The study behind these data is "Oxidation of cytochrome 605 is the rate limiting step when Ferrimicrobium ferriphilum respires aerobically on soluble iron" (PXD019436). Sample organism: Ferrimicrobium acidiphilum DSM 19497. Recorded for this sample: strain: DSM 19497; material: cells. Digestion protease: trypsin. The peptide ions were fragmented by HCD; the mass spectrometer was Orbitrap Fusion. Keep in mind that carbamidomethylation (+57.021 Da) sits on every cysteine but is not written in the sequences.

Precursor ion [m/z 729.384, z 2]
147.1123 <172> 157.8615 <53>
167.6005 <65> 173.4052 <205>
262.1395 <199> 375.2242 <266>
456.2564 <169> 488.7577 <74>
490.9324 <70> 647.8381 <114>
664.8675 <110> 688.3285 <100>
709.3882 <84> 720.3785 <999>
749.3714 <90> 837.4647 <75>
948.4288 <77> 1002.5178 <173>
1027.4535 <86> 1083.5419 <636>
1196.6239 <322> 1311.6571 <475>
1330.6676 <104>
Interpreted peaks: 147.1123 y1, 262.1395 y2, 375.2242 y3, 749.3714 y7, 1002.5178 y10, 664.8675 y13^2+, 456.2564 b4, 709.3882 b7, 1083.5419 b11, 1196.6239 b12, 1311.6571 b13, 720.3785 p-18^2+
Ranked matches:
  EAVRPGVSTADLDK	strong, 90%
Molecular formula: C61H104N18O23
Calculated mass: 1456.7522 Da
Cleavages seen: 6 of 13
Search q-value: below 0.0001
Neutral mass: 1456.753 Da
Order not fixed by the main ion series: A2-R4, P5-V7, S8-D11